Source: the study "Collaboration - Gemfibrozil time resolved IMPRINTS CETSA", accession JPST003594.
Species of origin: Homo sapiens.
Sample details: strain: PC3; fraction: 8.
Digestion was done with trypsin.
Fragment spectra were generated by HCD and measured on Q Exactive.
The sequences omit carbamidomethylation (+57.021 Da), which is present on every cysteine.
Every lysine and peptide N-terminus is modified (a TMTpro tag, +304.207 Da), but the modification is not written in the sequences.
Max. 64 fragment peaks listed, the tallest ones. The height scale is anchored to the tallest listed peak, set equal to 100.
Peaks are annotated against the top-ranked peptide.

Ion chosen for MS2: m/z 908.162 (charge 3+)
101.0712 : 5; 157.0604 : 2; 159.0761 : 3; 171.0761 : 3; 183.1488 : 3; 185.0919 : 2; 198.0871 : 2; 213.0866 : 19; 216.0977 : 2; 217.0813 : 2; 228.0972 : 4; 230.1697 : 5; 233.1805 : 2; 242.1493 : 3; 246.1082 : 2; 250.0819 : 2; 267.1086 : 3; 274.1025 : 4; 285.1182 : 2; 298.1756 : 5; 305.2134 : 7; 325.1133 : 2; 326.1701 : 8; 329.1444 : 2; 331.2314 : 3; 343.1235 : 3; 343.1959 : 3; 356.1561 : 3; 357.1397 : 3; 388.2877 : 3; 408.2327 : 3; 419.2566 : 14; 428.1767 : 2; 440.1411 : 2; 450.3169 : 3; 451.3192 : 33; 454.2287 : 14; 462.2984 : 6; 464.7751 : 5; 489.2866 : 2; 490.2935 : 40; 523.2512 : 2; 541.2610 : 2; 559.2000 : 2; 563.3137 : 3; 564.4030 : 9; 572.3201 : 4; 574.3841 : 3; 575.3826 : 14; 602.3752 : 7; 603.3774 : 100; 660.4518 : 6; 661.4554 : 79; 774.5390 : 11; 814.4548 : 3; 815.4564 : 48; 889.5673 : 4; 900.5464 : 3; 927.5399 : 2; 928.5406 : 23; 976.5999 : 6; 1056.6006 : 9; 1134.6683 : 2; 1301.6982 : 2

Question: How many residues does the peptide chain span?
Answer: The peptide is 21 residues long.

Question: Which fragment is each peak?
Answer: b3 = 603.38 | y3 = 661.46 | b5 = 815.46 | b2 = 490.29 | y1 = 451.32 | b6 = 928.54 | internal-PD = 213.09 | b1 = 419.26 | internal-PDIQ = 454.23 | a3 = 575.38 | y4 = 774.54 | b7 = 1056.60 | y2 = 564.40 | internal-LPD = 326.17 | whole tag = 305.21 | a2 = 462.30 | y6 = 976.60 | imm(Q) = 101.07 | internal-SSA-H2O = 228.10 | y5 = 889.57 | internal-TDG = 274.10 | y3²⁺ = 331.23 | internal-SA = 159.08 | internal-IQ = 242.15 | a6 = 900.55 | internal-QS-H2O = 198.09 | internal-SSA = 246.11 | internal-PD-CO = 185.09 | internal-QS = 216.10 | internal-TD = 217.08 | b10 = 1301.70 | y8 = 1134.67 | internal-PDIQS = 541.26

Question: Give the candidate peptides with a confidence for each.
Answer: NALPDIQSSAATDGTSDLPLK, near certain

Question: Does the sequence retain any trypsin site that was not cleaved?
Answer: There are none.

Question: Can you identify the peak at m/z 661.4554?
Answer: The ion observed at m/z 661.4554 is y3. It represents the last 3 residues (PLK), charge 1+.

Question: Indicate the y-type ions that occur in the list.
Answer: y1, y2, y3, y4, y5, y6 and y8.

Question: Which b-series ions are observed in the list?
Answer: b1, b2, b3, b5, b6, b7 and b10.